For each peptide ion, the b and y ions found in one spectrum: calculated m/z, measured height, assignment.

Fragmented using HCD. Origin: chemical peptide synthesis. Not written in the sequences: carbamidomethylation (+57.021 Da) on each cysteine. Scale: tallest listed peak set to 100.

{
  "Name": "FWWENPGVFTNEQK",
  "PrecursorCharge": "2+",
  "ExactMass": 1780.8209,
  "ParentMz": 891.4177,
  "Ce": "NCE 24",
  "mz": [147.11,275.17,334.15,404.21,510.26,518.26,520.23,567.28,619.30,649.28,724.84,763.32,766.37,817.88,860.37,865.44,917.39,922.46,1016.46,1019.52,1133.56,1163.53,1262.60,1264.58,1448.68],
  "intensity": [4,5,57,3,2,8,18,3,14,16,16,17,35,3,2,4,1,11,6,100,33,2,20,4,23],
  "annotation": ["y1","y2","b2","y3","y9^2","y4","b3","y10^2","y5","b4","y12^2","b5","y6","y13^2","b6","y7","b7","y8","b8","y9","y10","b9","y11","b10","y12"]
}

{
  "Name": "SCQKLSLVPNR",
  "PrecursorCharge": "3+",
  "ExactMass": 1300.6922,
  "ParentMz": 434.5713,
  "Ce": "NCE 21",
  "mz": [175.12,193.61,243.15,248.07,289.16,352.67,376.13,386.21,409.22,458.75,463.79,485.28,504.22,527.82,598.37,607.84,617.31,685.40,704.34,817.42,916.49],
  "intensity": [2,14,4,4,1,3,2,100,8,4,1,11,2,6,3,2,2,3,5,19,2],
  "annotation": ["y1","y3^2","y4^2","b2","y2","b6^2","b3","y3","b7^2","b8^2","y8^2","y4","b4","y9^2","y5","y10^2","b5","y6","b6","b7","b8"]
}

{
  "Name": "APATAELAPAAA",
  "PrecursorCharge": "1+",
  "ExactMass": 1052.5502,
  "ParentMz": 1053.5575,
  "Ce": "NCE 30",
  "mz": [169.10,240.13,329.18,341.18,400.22,412.22,541.26,654.35,725.38,893.47],
  "intensity": [30,23,42,38,17,17,52,100,56,7],
  "annotation": ["b2","b3","y4","b4","y5","b5","b6","b7","b8","b10"]
}

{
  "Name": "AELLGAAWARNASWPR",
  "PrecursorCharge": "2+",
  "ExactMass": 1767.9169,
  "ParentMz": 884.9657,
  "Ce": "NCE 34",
  "mz": [175.12,201.09,272.17,314.17,458.25,479.25,484.28,545.28,555.31,607.81,616.32,626.35,643.33,671.84,728.38,730.36,784.93,812.43,849.45,1039.57,1143.58,1153.61,1311.68,1497.76,1594.81],
  "intensity": [47,100,54,93,11,6,6,10,12,5,11,10,6,8,14,26,96,8,6,6,9,6,27,28,7],
  "annotation": ["y1","b2","y2","b3","y3","y8^2","b5","y4","b6","y10^2","y5","b7","y11^2","y12^2","y13^2","y6","y14^2","b8","y15^2","b10","y9","b11","b13","b14","b15"]
}

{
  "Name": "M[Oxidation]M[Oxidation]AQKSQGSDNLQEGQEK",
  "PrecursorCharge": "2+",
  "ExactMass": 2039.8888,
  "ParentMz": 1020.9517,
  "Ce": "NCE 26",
  "mz": [295.08,366.12,404.21,461.24,494.17,590.28,622.27,709.30,718.34,837.36,873.92,894.38,945.46,947.90,1060.49,1096.44,1147.52,1204.54,1323.57,1332.60,1419.63,1547.73,1580.67,1675.79],
  "intensity": [22,12,12,64,37,39,18,14,31,29,51,12,54,27,12,29,15,63,16,27,100,28,22,12],
  "annotation": ["b2","b3","y3","y4","b4","y5","b5","b6","y6","b7","y16^2","b8","y8","b17^2","y9","b10","y10","y11","b12","y12","y13","y14","b14","y15"]
}

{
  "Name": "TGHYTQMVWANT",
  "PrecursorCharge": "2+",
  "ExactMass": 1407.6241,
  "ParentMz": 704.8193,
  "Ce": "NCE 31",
  "mz": [120.07,234.11,296.14,305.15,410.18,459.20,459.71,491.22,552.75,560.25,588.27,688.30,819.35,918.41,1104.49,1175.53],
  "intensity": [10,32,32,5,9,19,5,8,15,13,5,38,82,100,15,12],
  "annotation": ["y1","y2","b3","y3","b7^2","b4","b8^2","y4","b9^2","b5","b10^2","b6","b7","b8","b9","b10"]
}

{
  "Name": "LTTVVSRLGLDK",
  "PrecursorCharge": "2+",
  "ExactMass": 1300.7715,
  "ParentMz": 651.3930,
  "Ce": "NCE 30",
  "mz": [147.11,215.14,262.14,316.19,375.22,379.23,415.26,432.25,444.27,493.80,514.32,544.33,545.33,578.34,594.85,701.43,757.46,788.46,870.54,887.53,927.56,986.60,1040.65,1087.65,1155.67,1188.69],
  "intensity": [40,34,24,9,4,3,12,11,6,17,2,100,7,2,69,10,8,51,11,78,7,29,12,57,19,9],
  "annotation": ["y1","b2","y2","b3","y3","b7^2","b4","y4","y8^2","y9^2","b5","y10^2","y5","b11^2","y11^2","y6","b7","y7","b8","y8","b9","y9","b10","y10","b11","y11"]
}

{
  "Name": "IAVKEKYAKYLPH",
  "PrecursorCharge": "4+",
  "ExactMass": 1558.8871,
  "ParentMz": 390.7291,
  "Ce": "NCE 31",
  "mz": [156.08,185.13,253.13,265.14,329.19,364.71,366.21,412.29,426.24,446.24,459.26,482.94,510.29,529.28,574.81,597.85,638.86,657.37,688.39,728.41,891.47,1019.57],
  "intensity": [100,8,72,1,4,2,10,3,16,7,24,37,7,11,15,4,38,5,2,5,5,2],
  "annotation": ["y1","b2","y2","y4^2","y5^2","y6^2","y3","b4","y10^3","y7^2","y11^3","y12^3","y8^2","y4","y9^2","b10^2","y10^2","y5","y11^2","y6","y7","y8"]
}